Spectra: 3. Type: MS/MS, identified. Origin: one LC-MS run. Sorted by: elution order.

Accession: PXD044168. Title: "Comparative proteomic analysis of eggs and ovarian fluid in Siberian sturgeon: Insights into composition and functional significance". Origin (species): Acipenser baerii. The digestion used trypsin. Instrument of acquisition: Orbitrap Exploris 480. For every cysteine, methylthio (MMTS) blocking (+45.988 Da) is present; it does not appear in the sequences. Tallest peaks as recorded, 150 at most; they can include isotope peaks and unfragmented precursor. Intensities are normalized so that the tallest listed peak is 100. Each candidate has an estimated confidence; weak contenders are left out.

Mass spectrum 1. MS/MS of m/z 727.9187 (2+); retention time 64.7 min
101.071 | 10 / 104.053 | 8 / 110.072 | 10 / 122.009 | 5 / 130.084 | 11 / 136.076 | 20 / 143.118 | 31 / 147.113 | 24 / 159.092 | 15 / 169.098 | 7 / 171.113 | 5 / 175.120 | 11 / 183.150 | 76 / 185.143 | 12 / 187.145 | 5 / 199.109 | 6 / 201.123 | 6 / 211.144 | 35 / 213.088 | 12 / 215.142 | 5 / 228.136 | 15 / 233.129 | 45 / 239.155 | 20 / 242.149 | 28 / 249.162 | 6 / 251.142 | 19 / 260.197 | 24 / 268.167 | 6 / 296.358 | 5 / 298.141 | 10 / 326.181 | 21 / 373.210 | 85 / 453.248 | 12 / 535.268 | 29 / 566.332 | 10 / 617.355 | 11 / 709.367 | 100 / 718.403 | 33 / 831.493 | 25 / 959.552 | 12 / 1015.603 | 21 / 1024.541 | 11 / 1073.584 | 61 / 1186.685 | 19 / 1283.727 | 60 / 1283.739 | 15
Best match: GIPLNQLTLEDLK as its M+1 isotope
Assignment confidence: secure
Fragment ions: 101.071 -> immonium Q | 143.118 -> a(2) | 147.113 -> y(1) | 171.113 -> b(2) | 260.197 -> y(2) | 268.167 -> b(3) | 453.248 -> internal-PLNQ | 566.332 -> internal-PLNQL | 617.355 -> y(5) | 718.403 -> y(6) | 831.493 -> y(7) | 959.552 -> y(8) | 1073.584 -> y(9) | 1186.685 -> y(10) | 1283.727 -> y(11)

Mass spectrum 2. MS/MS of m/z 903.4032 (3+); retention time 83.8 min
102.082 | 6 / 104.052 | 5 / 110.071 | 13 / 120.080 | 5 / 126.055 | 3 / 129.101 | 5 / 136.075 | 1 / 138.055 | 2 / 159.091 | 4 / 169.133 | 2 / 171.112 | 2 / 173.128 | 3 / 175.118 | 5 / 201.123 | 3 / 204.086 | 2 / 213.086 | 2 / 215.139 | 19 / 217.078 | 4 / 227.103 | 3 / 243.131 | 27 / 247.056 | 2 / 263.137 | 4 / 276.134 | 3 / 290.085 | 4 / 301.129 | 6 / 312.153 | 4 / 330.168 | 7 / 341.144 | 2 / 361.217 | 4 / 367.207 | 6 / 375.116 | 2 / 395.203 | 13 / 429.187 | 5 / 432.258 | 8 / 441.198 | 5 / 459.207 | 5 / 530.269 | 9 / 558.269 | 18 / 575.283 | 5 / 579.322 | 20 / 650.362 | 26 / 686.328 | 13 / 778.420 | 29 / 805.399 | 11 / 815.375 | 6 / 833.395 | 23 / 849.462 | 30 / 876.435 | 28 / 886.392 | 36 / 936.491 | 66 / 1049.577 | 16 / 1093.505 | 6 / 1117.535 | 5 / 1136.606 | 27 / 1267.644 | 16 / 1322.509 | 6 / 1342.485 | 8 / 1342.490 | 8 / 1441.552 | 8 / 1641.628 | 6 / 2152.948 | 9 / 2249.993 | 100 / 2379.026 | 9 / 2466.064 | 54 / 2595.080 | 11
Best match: IESEPCQQETEVMSLSAQAFAVSR with a sodium ion in place of a proton (+21.982 Da); the site is not settled
Assignment confidence: probable
Fragment ions: 104.052 -> immonium M | 120.080 -> immonium F | 171.112 -> internal-AV | 173.128 -> internal-SL-CO | 175.118 -> y(1) | 201.123 -> internal-SL | 215.139 -> a(2) | 227.103 -> internal-EP | 243.131 -> b(2) | 247.056 -> internal-PC | 312.153 -> b(3)-H2O | 330.168 -> b(3) | 361.217 -> y(3) | 375.116 -> internal-PCQ | 432.258 -> y(4) | 441.198 -> b(4)-H2O | 459.207 -> b(4) | 579.322 -> y(5) | 650.362 -> y(6) | 778.420 -> y(7) | 849.462 -> y(8) | 936.491 -> y(9) | 1049.577 -> y(10) | 1136.606 -> y(11) | 1267.644 -> y(12) | 1342.490 -> b(11) | 1441.552 -> b(12) | 1641.628 -> b(14)-H2O | 2152.948 -> y(19) | 2249.993 -> y(20) | 2379.026 -> y(21) | 2466.064 -> y(22) | 2595.080 -> y(23)

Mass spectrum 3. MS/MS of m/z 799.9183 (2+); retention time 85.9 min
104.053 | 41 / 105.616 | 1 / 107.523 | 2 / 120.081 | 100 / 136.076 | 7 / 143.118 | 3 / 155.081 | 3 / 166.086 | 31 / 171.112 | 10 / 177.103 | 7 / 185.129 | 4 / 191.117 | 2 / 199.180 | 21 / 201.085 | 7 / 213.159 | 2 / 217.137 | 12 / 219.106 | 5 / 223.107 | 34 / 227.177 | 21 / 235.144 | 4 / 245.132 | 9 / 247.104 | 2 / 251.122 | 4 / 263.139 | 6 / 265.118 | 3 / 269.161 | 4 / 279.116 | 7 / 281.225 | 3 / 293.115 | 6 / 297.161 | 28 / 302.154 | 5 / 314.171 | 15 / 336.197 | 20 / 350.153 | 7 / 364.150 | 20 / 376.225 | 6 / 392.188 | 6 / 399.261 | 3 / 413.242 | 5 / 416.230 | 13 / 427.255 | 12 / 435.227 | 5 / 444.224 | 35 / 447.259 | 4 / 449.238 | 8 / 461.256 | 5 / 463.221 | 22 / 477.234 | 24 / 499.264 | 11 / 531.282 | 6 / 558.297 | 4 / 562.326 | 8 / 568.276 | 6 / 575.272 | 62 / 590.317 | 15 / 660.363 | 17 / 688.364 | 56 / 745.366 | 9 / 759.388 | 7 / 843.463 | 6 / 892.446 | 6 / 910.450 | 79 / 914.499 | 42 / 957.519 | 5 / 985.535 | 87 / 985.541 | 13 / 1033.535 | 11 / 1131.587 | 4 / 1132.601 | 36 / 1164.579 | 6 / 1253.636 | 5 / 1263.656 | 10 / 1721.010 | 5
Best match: ILAEYVPGAAFMLGF
Assignment confidence: secure
Error: +0.4 ppm | Peptide ends: one end was not made by the enzyme
Fragment ions: 104.053 -> immonium M | 120.081 -> immonium F | 136.076 -> immonium Y | 143.118 -> internal-LG-CO | 155.081 -> internal-PG | 166.086 -> y(1) | 171.112 -> internal-LG | 185.129 -> internal-LA | 199.180 -> a(2) | 217.137 -> internal-ML-CO | 223.107 -> y(2) | 227.177 -> b(2) | 235.144 -> internal-YV-CO | 245.132 -> internal-ML | 251.122 -> internal-FM-CO | 263.139 -> internal-YV | 265.118 -> internal-EY-CO | 279.116 -> internal-FM | 293.115 -> internal-EY | 302.154 -> internal-MLG | 314.171 -> internal-LAE | 350.153 -> internal-AFM | 364.150 -> internal-AEY | 399.261 -> a(4) | 427.255 -> b(4) | 444.224 -> internal-PGAAF | 463.221 -> internal-AEYV | 477.234 -> internal-LAEY | 562.326 -> a(5) | 590.317 -> b(5) | 843.463 -> b(8) | 910.450 -> y(9) | 914.499 -> b(9) | 985.535 -> b(10) | 1132.601 -> b(11) | 1263.656 -> b(12)